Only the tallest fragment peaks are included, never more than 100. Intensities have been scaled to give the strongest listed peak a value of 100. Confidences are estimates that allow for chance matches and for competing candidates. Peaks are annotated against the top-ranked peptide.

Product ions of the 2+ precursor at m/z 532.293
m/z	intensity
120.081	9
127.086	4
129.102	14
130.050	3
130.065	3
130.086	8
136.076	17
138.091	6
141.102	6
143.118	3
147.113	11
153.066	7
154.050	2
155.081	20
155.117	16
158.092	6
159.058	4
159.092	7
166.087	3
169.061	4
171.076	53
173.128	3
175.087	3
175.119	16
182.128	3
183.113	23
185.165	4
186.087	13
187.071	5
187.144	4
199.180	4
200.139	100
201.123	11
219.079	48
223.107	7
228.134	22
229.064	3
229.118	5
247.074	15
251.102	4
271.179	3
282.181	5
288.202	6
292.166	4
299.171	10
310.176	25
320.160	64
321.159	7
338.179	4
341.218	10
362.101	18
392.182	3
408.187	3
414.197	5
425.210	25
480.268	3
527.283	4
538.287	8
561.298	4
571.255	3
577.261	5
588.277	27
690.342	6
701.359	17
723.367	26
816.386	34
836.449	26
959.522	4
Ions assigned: y1+ +K at 147.11, y2+ +Y at 310.18, y4+ +LD at 538.29, y6+ +GQ at 723.37, y7+ +I at 836.45, b2+ +NL at 228.13, b3+ +I at 341.22, y1-H2O+ at 129.10, y1-NH3+ at 130.09, y2-H2O+ at 292.17, a2+ at 200.14, internal IGQ at 299.17, internal LDY at 392.18, internal GQLD at 414.20, immonium Y at 136.08
Candidate: NLIGQLDYK (confidence 0.99)
PTMs: none
Elemental formula: C48H78N12O15
Monoisotopic mass: 1062.5710 Da
Cleavages seen: 5 of 8
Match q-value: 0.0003
Source protein: Trifunctional enzyme subunit alpha, mitochondrial (Hadha, Q8BMS1)
Organism: Mus musculus
Measured neutral mass: 1062.571 Da
Cleavage: one end was not made by the enzyme
Order not fixed by the main ion series: N1-L2, G4-Q5, L6-D7

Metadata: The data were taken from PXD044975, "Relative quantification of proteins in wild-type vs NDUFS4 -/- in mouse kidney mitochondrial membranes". Species of origin: Mus musculus. Kidney mitochondrial membranes (20 µg) digested with trypsin in 0.5% deoxycholate for 48 h; deoxycholate removed by ethyl acetate extraction; nano C18 reverse-phase LC, 84 min gradient; Q Exactive Plus, HCD top-10 DDA, label-free. Conditions of this sample: material: kidney mitochondrial membranes; genotype: wild type; health: healthy; time: age 4-5 weeks. Proteins were digested with trypsin. Fragmentation | HCD.